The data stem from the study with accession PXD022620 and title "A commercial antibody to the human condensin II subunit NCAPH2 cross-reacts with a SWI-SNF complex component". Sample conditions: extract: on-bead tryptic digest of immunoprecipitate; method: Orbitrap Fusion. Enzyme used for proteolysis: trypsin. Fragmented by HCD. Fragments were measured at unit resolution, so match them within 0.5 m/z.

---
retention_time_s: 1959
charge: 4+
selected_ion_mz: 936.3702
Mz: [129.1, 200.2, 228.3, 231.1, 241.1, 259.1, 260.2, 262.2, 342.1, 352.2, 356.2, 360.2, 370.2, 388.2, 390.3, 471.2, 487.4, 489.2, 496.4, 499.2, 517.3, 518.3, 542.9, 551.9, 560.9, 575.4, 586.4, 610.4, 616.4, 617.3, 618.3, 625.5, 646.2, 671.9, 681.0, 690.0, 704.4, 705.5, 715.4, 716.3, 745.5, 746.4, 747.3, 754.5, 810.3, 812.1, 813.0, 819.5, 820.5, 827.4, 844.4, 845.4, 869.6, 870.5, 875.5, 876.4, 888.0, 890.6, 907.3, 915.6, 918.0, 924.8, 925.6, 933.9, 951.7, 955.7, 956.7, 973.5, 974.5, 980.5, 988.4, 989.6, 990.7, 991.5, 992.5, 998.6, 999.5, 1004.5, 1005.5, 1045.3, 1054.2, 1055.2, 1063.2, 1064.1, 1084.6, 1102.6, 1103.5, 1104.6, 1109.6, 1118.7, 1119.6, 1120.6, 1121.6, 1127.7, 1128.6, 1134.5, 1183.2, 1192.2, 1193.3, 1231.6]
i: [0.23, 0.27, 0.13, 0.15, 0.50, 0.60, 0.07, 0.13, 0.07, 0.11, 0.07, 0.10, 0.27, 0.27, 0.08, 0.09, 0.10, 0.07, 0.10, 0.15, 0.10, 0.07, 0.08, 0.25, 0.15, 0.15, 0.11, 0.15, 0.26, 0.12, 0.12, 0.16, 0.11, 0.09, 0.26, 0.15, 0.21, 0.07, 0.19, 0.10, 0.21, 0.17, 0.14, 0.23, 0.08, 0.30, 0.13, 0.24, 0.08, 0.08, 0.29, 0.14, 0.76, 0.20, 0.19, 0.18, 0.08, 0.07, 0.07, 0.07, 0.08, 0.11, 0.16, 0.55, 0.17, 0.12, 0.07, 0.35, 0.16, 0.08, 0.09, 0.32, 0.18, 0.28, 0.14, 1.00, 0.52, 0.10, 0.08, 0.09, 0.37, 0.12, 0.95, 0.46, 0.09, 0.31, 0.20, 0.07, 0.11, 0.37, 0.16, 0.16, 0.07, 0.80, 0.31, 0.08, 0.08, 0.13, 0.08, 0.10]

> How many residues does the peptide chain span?
The peptide is 31 residues long.

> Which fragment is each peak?
y2 at 262.2; y3 at 390.3; y5 at 575.4; y6 at 704.4; y7 at 819.5; y9 at 991.5; y9^2 at 496.4; y10 at 1120.6; y10^2 at 560.9; y11^2 at 625.5; y12^2 at 690.0; y13^2 at 754.5; y14^2 at 812.1; y15^2 at 869.6; y16^2 at 933.9; y17^2 at 998.6; y18^2 at 1063.2; y19^2 at 1127.7; y20^2 at 1192.2; b2 at 228.3; b3 at 356.2; b5 at 586.4; b6 at 715.4; b7 at 844.4; b8 at 973.5; b8^2 at 487.4; b9 at 1102.6; b9^2 at 551.9; b10 at 1231.6; b10^2 at 616.4; b11^2 at 681.0; b12^2 at 745.5; b18^2 at 1118.7; b7-NH3 at 827.4; b9-H2O at 1084.6; b18-H2O^2 at 1109.6; a2 at 200.2; b19^2 or y20-H2O^2 at 1183.2; y6 13C at 705.5; b6 13C at 716.3; y7 13C at 820.5; b7 13C at 845.4; y9 13C at 992.5; y10 13C at 1121.6

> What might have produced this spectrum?
NLKTEEEEEEEEEEEEDDEEEEGDDEGQKSR
How sure: 99%

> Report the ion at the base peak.
The peak at m/z 998.6 is y17^2: the last 17 residues (EEDDEEEEGDDEGQKSR), charge 2+.